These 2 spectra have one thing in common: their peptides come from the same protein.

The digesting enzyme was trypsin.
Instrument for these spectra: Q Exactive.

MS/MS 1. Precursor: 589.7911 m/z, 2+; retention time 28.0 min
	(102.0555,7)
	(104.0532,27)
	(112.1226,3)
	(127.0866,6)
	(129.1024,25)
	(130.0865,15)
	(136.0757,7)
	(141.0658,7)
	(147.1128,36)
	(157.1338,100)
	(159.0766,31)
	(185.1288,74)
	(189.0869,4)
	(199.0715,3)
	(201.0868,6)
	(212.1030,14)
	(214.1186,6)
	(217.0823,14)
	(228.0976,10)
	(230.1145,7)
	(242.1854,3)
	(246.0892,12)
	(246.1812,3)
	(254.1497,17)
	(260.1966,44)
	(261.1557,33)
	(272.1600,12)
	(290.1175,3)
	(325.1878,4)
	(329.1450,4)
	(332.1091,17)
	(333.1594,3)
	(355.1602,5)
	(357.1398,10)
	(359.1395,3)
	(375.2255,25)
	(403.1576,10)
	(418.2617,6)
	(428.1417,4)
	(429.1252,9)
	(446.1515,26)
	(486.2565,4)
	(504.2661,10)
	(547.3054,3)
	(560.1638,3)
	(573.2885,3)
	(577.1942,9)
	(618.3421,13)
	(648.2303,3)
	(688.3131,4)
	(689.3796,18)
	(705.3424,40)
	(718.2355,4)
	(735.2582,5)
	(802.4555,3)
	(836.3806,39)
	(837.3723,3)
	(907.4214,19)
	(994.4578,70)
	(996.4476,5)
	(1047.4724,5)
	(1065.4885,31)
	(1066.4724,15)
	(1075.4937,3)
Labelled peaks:
| m/z | ion |
|---|---|
| 147.1128 | y1 |
| 260.1966 | y2 |
| 375.2255 | y3 |
| 504.2661 | y4 |
| 705.3424 | y6 |
| 836.3806 | y7 |
| 907.4214 | y8 |
| 994.4578 | y9 |
| 1065.4885 | y10 |
| 185.1288 | b2 |
| 272.1600 | b3 |
| 129.1024 | y1-H2O |
| 130.0865 | y1-NH3 |
| 242.1854 | y2-H2O |
| 486.2565 | y4-H2O |
| 573.2885 | y5-H2O |
| 688.3131 | y6-NH3 |
| 1047.4724 | y10-H2O |
| 254.1497 | b3-H2O |
| 325.1878 | b4-H2O |
| 157.1338 | a2 |
| 141.0658 | internal AS-H2O |
| 159.0766 | internal AS |
| 189.0869 | internal SE-CO |
| 199.0715 | internal SE-H2O |
| 212.1030 | internal ASA-H2O |
| 217.0823 | internal SE |
| 230.1145 | internal ASA |
| 246.0892 | internal MN |
| 290.1175 | internal SAM |
| 332.1091 | internal SED |
| 446.1515 | internal NSED |
| 102.0555 | E immonium |
| 104.0532 | M immonium |
Sequence: IASAMNSEDLK [firm, 99%]

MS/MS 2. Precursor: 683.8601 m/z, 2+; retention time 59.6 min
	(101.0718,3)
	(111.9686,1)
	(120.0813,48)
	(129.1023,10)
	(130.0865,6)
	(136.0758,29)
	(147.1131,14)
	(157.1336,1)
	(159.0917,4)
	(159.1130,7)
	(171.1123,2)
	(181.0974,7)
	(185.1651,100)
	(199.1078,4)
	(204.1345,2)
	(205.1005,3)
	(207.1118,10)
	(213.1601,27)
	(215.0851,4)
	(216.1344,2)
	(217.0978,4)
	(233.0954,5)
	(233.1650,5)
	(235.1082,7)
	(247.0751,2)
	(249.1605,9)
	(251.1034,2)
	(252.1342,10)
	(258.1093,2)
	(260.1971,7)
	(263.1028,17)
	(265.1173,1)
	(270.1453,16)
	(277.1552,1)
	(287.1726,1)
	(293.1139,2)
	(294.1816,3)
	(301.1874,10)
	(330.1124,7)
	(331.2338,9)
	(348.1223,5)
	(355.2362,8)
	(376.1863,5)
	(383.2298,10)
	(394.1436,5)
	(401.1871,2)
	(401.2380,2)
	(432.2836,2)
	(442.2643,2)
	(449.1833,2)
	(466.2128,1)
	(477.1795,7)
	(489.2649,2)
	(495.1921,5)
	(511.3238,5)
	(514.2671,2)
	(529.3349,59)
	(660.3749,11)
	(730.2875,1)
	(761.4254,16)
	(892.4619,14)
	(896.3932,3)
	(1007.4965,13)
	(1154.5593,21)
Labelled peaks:
| m/z | ion |
|---|---|
| 147.1131 | y1 |
| 260.1971 | y2 |
| 331.2338 | y3 |
| 432.2836 | y4 |
| 529.3349 | y5 |
| 660.3749 | y6 |
| 761.4254 | y7 |
| 892.4619 | y8 |
| 1007.4965 | y9 |
| 1154.5593 | y10 |
| 213.1601 | b2 |
| 129.1023 | y1-H2O |
| 130.0865 | y1-NH3 |
| 511.3238 | y5-H2O |
| 185.1651 | a2 |
| 171.1123 | internal PT-CO |
| 181.0974 | internal PT-H2O |
| 199.1078 | internal PT |
| 205.1005 | internal MT-CO |
| 215.0851 | internal MT-H2O |
| 233.0954 | internal MT |
| 235.1082 | internal FD-CO |
| 247.0751 | internal DM |
| 252.1342 | internal PTA-H2O |
| 263.1028 | internal FD |
| 270.1453 | internal PTA |
| 330.1124 | internal DMT-H2O |
| 348.1223 | internal DMT |
| 376.1863 | internal IFD |
| 383.2298 | internal PTAL |
| 394.1436 | internal FDM |
| 401.1871 | internal MPTA |
| 495.1921 | internal FDMT |
| 120.0813 | F immonium |
Sequence: VIFDMTMPTALK [firm, 99%]

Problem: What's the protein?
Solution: Chemotaxis protein CheX (cheX, S5ZTX7, Treponema pedis).

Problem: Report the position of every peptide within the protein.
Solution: VIFDMTMPTALK (56-67), IASAMNSEDLK (68-78).

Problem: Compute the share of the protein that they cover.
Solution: The protein has 154 residues and they cover 23 of them (15%).